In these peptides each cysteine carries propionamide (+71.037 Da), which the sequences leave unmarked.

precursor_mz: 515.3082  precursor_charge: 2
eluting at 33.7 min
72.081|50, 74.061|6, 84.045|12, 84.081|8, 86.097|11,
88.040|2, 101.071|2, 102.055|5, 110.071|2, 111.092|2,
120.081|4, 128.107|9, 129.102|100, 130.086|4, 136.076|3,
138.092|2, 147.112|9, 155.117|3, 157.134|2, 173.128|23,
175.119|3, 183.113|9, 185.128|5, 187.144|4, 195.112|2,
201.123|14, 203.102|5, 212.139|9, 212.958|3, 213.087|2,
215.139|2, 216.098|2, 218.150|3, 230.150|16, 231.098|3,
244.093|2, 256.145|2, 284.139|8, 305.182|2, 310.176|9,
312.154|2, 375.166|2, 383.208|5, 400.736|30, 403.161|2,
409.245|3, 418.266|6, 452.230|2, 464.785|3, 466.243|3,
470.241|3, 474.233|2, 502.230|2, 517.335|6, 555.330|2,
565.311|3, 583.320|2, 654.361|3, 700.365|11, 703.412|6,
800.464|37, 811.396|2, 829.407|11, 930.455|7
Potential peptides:
- TKPWVSLAK, confident, 99%
Mods: none; Calculated monoisotopic mass: 1028.6019 Da; Precursor error: -0.0 ppm; Intensity explained: 69%; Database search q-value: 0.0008; Residues whose order the peaks leave open: S6-L7
Explained peaks: 72.081: imm. V, 74.061: a1, 84.081: imm. K-NH3, 86.097: imm. L/I, 129.102: y1-H2O, 130.086: y1-NH3, 147.112: y1, 157.134: LA-CO internal, 185.128: LA internal, 201.123: y2-NH3, 212.139: b2-H2O, 218.150: y2, 230.150: b2, 256.145: PW-CO internal, 284.139: PW internal, 310.176: b3-NH3, 383.208: PWV internal, 400.736: y7++, 418.266: y4, 464.785: y8++, 470.241: PWVS internal, 517.335: y5, 583.320: PWVSL internal, 654.361: PWVSLA internal, 703.412: y6, 800.464: y7

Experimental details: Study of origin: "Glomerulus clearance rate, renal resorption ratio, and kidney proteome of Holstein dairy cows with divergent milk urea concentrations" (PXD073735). This sample is of Bos taurus origin. Sample details: strain: German Holstein; material: kidney cortex and medulla; medium: total mixed ration, 15% crude protein. Digestion of the proteins employed trypsin. Data acquired on Q Exactive HF.